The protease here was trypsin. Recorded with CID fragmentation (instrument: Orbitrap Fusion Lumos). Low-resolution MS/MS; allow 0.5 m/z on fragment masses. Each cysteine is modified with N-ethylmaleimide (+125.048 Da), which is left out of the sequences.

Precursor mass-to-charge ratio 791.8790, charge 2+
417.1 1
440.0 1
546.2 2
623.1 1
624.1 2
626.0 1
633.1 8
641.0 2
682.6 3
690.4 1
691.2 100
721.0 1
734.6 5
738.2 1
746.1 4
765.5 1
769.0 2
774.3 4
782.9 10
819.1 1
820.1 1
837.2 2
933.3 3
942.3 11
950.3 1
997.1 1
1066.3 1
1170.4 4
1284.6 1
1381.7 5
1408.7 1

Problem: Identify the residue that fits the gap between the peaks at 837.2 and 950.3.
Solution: The spacing comes out at 113.1. That corresponds to leucine or isoleucine (L/I), residue mass 113.1.

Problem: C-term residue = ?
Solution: Arginine (R).

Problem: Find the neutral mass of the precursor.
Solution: Applying (m/z − 1.00728) × 2 yields 1581.743 Da.

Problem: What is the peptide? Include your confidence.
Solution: NSPNCPVLSELER (99%)

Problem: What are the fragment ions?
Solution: 417.1 [y3]; 633.1 [y5]; 746.1 [y6]; 942.3 [y8]; 1170.4 [y9]; 1381.7 [y11]; 691.2 [y11++]; 734.6 [y12++]; 837.2 [b7]; 950.3 [b8]; 624.1 [b5-NH3]; 933.3 [b8-NH3]; 782.9 [precursor-H2O++]

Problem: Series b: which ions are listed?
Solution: b7 and b8.

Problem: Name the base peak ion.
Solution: That's y11++ at m/z 691.2, in other words the last 11 residues (PNCPVLSELER), charge 2+.